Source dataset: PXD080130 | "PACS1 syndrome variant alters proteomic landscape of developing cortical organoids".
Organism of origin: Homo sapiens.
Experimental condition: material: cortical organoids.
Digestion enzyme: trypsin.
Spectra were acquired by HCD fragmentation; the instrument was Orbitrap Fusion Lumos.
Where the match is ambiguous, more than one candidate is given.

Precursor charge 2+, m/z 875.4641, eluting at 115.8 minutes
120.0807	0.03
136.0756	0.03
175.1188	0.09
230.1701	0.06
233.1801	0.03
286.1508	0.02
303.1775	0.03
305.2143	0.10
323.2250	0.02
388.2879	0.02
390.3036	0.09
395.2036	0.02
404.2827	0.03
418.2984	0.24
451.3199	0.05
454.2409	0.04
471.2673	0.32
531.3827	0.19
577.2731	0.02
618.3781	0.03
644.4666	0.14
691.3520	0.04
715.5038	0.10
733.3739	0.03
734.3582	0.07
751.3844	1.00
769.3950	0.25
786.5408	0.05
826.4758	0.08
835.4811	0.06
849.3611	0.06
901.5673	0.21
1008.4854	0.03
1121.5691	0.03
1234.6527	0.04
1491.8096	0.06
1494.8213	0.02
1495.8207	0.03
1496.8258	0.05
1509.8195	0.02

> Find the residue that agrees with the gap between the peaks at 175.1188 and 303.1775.
The residue mass of glutamine (Q) is 128.0586, which matches the gap of 128.0587.

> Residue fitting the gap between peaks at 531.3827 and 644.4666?
The residue matching the gap of 113.0839 is leucine or isoleucine (L/I), residue mass 113.0841.

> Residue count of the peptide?
14 residues long.

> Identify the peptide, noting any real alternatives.
[TMTpro]-LLLAADPGGS[Phospho]PAQR
How sure: 99%

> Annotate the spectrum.
175.1188 → y1
286.1508 → y2-NH3
303.1775 → y2
305.2143 → intact tag
390.3036 → a1
418.2984 → b1
454.2409 → y4-NH3
471.2673 → y4
531.3827 → b2
644.4666 → b3
715.5038 → b4
751.3844 → y8-H3PO4
786.5408 → b5
826.4758 → prec-H3PO4^2+
849.3611 → y8
901.5673 → b6
1008.4854 → y11-H3PO4
1121.5691 → y12-H3PO4
1234.6527 → y13-H3PO4

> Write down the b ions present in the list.
b1, b2, b3, b4, b5 and b6.

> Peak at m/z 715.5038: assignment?
The peak at m/z 715.5038 belongs to b4, i.e. the first 4 residues (LLLA), charge 1+.